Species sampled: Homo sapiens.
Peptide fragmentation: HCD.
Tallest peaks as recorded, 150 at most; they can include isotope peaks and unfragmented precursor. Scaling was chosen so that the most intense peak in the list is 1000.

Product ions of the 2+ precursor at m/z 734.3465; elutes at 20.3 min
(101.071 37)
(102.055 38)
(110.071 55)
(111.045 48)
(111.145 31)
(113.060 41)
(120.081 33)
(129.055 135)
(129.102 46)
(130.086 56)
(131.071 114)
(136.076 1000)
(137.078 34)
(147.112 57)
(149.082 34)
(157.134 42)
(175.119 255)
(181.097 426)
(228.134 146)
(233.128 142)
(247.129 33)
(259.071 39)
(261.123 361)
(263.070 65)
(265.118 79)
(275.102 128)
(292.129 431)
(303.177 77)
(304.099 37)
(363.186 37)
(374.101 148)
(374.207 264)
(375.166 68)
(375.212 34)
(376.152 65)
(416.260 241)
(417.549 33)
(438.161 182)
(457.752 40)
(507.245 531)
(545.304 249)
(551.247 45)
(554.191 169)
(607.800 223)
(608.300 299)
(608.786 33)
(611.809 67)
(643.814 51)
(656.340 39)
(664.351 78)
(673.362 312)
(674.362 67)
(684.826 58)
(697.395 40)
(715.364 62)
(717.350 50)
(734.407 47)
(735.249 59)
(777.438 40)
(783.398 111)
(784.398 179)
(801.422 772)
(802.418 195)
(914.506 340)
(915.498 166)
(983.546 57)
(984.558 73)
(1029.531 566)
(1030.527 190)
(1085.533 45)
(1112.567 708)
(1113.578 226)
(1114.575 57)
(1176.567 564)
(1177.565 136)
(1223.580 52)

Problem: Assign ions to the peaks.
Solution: 175.119 (y1), 303.177 (y2), 416.260 (y3), 545.304 (y4), 673.362 (y5), 801.422 (y6), 914.506 (y7), 457.752 (y7^2), 1029.531 (y8), 1176.567 (y9), 292.129 (b2), 554.191 (b4), 656.340 (y5-NH3), 784.398 (y6-NH3), 1112.567 (y9-CH4SO), 643.814 (y10-H2O^2), 275.102 (b2-NH3), 375.166 (b3-CH4SO), 263.070 (M[Oxidation]D internal), 376.152 (M[Oxidation]DI internal), 101.071 (immonium Q), 102.055 (immonium E), 136.076 (immonium Y), 137.078 (immonium Y iso1), 674.362 (y5 iso1), 802.418 (y6 iso1), 1030.527 (y8 iso1), 1113.578 (y9-CH4SO iso1), 1114.575 (y9-CH4SO iso2), 1177.565 (y9 iso1)

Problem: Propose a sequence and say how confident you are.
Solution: YQM[Oxidation]DIQQELQR
Confidence in the match: secure, 99%

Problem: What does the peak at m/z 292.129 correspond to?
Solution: The ion b2 gives the peak at m/z 292.129; it corresponds to the first 2 residues (YQ), charge 1+.

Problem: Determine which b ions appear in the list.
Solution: b2 and b4.

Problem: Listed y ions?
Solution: y1, y2, y3, y4, y5, y6, y7, y8 and y9.

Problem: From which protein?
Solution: Apolipoprotein B-100 (APOB, P04114), residues 2524 to 2534.